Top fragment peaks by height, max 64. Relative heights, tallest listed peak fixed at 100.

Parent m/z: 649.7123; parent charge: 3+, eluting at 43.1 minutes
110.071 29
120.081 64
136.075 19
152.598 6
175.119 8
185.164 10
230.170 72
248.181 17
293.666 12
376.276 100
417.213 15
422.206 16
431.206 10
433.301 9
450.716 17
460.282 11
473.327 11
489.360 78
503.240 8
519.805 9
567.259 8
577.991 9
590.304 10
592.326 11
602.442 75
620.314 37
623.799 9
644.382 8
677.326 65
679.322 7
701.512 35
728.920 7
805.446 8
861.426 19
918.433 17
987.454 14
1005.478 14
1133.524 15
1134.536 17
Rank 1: [+229.1629]-MVC[+57.0215]GPSGSQLVLLK[+229.1629] (99%)
PTMs: a TMT 6/10/11-plex tag on the N-terminus, carbamidomethylation on C3 and a TMT 6/10/11-plex tag on K14 | Elemental formula: C80[13C]8H153N19[15N]2O23S2 | Backbone bonds with an ion: 11 of 13 | Stretches of unproven order: M1-V2, P5-S6
Fragment ions: 230.170 cleaved tag, 376.276 y1, 460.282 b2, 489.360 y2, 592.326 a3, 602.442 y3, 620.314 b3, 677.326 b4, 701.512 y4, 861.426 b6, 918.433 b7, 987.454 b8-H2O, 1005.478 b8, 1133.524 b9, 1134.536 b9 M+1

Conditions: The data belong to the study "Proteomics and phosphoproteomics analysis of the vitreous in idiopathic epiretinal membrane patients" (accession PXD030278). The sample derives from Homo sapiens. Sample details: material: vitreous humor. Cleavage enzyme: trypsin. These are HCD spectra acquired on Orbitrap Exploris 480.